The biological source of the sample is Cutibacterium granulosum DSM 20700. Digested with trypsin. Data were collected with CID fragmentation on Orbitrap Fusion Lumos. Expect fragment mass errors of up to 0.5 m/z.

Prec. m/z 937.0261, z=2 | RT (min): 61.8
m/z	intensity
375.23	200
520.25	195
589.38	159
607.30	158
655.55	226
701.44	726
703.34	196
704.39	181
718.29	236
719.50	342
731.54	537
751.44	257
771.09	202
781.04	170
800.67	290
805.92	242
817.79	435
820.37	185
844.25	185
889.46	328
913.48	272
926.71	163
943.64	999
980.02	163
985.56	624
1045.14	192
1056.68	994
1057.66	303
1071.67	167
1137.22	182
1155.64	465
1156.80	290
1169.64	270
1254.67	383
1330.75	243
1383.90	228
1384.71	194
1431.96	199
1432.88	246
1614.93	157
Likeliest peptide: VYNIEVVLPDKIDSLR - confident, 99%
Molecular formula: C85H141N21O26
Calculated mass: 1872.0357 Da
Precursor error: +1.1 ppm
Explained intensity: 56%
Bond coverage: 7 of 15
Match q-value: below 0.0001
Observed mass: 1872.038 Da
Residues whose order the peaks leave open: V1-Y2, N3-E5, P9-D10, K11-D13, S14-R16
Peak labels:
375.23	200	y3
520.25	195	none
589.38	159	none
607.30	158	none
655.55	226	none
701.44	726	b6-NH3
703.34	196	none
704.39	181	none
718.29	236	b6
719.50	342	none
731.54	537	y6
751.44	257	none
771.09	202	none
781.04	170	none
800.67	290	b7-NH3
805.92	242	y14^2
817.79	435	b7
820.37	185	none
844.25	185	none
889.46	328	none
913.48	272	b8-NH3
926.71	163	y8-NH3
943.64	999	y8
980.02	163	none
985.56	624	none
1045.14	192	none
1056.68	994	y9
1057.66	303	y9+i
1071.67	167	none
1137.22	182	none
1155.64	465	y10
1156.80	290	y10+i
1169.64	270	none
1254.67	383	y11
1330.75	243	none
1383.90	228	y12 or b12
1384.71	194	none
1431.96	199	none
1432.88	246	none
1614.93	157	none